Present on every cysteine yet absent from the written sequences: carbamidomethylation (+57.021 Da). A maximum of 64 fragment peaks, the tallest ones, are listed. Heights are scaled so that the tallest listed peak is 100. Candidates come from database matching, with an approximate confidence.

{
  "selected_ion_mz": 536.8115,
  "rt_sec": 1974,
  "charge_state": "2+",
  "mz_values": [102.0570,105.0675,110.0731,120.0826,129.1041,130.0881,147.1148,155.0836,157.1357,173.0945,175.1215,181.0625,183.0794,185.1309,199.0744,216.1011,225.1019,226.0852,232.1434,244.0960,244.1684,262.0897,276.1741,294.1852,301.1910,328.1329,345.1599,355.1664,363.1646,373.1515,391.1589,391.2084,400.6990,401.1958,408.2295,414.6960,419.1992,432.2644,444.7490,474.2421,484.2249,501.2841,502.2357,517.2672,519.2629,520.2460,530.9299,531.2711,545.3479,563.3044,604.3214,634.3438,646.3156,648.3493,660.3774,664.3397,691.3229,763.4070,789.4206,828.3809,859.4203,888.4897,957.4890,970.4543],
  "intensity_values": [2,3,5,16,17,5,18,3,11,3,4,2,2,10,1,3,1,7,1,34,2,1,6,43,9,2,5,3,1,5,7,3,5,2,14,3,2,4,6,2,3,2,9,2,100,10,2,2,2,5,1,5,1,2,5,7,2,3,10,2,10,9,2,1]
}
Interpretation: ALVEDEIKR
Assignment confidence: 0.90
Modifications: none
Chemical formula: C46H81N13O16
Bond coverage: 5 of 8
Organism: Carnobacterium maltaromaticum
Neutral mass: 1071.608 Da
Residues the ladder does not order: A1-L2, E6-K8
Peaks accounted for: immonium E = 102.0570, a2 = 157.1357, y1 = 175.1215, b2 = 185.1309, y7 2+ = 444.7490, y4 = 545.3479, y5 = 660.3774, y6 = 789.4206, y7 = 888.4897
Looks chimeric with: EANSHLGHVFTDGPK (3+, m/z 536.94): y1 = 147.1148, y2 = 244.1684, y3 = 301.1910, y5 = 517.2672, y6 = 664.3397, y7 = 763.4070, y9 = 957.4890

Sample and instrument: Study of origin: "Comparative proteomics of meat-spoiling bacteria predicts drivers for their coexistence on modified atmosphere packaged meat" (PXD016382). Protein digestion was performed with trypsin. Fragmentation: HCD; instrument: Q Exactive HF-X.